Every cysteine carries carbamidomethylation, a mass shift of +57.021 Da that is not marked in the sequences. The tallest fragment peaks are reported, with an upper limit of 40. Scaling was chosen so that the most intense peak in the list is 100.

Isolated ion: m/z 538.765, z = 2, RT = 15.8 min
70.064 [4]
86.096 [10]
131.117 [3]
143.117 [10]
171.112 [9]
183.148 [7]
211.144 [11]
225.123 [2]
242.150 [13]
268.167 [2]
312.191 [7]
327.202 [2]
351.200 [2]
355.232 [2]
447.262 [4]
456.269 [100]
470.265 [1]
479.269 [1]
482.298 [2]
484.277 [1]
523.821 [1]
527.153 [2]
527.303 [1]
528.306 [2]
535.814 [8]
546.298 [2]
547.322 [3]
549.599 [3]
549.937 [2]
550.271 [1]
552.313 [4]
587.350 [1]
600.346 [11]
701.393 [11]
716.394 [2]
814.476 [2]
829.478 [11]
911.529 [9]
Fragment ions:
70.064 imm. P
86.096 imm. L/I
Peptide call: CPEALFSPR (possible)
Observed mass: 1075.515 Da

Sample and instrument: The sample originates from Equus caballus. Conditions of this sample: material: spermatozoa; method: UHPLC-Q-TOF MS/MS, positive mode. Enzymatic digestion was performed using trypsin. MS2 fragmentation method: CID.